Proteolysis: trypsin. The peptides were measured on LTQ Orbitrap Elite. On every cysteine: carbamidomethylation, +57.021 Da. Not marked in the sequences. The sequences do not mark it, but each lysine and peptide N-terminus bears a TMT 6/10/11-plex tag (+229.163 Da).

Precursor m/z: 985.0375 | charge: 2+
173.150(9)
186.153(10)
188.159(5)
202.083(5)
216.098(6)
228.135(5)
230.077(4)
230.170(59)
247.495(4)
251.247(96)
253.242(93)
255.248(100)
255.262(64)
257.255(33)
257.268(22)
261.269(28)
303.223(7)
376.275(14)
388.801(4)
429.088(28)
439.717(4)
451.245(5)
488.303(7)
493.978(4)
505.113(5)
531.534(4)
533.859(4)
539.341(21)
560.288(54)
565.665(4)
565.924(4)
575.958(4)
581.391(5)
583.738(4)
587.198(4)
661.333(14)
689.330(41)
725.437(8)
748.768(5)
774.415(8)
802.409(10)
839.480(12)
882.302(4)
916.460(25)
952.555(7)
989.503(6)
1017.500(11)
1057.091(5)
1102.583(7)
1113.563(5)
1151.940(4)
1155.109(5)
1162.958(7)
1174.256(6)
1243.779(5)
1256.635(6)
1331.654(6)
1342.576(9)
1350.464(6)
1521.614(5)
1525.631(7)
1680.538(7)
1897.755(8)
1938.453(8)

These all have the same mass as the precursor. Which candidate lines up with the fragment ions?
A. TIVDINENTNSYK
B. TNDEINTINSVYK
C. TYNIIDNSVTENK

It's B: TNDEINTINSVYK.

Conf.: 99%
Fragment ions: 230.170 [cleaved tag], 303.223 [a1], 376.275 [y1], 539.341 [y2], 560.288 [b3], 661.333 [a4], 689.330 [b4], 725.437 [y4], 774.415 [a5], 802.409 [b5], 839.480 [y5], 916.460 [b6], 952.555 [y6], 989.503 [a7], 1017.500 [b7], 1113.563 [b8-17], 1331.654 [b10]